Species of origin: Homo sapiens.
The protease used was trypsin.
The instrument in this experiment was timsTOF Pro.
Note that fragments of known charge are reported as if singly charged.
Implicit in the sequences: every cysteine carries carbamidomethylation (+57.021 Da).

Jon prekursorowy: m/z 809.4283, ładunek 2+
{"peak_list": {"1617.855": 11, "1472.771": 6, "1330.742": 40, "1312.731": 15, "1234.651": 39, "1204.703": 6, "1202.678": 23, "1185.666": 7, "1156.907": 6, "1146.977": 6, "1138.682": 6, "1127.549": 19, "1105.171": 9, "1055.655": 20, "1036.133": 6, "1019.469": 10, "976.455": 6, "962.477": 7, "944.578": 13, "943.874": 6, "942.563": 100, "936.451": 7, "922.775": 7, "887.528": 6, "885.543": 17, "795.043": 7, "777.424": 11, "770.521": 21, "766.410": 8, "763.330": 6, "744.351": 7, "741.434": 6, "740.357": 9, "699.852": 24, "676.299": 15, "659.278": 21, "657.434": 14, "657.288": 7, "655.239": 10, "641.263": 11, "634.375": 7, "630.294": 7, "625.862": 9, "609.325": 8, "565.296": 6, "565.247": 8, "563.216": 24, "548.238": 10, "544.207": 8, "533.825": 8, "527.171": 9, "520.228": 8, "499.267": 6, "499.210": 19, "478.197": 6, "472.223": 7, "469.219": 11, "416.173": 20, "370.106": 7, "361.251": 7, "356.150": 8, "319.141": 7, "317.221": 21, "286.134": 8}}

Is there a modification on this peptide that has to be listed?
Reportable modification: yes; oxidation on M5.

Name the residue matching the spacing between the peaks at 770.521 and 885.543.
Gap 115.022: aspartate (D), residue mass 115.027.

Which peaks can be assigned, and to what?
y_3 at 317.22; b_4 at 416.17; b_5 at 563.22; y_6 at 657.43; b_6-NH3 at 659.28; b_6 at 676.30; y_7 at 770.52; y_8 at 885.54; y_9 at 942.56; y_10 at 1055.66; y_11-CH4SO at 1138.68; y_11-NH3 at 1185.67; y_11 at 1202.68; y_12-H2O at 1312.73; y_12 at 1330.74; parent at 1617.86

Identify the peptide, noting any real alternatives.
- SAEQM[+15.9949]IGDIINLGLK (99%)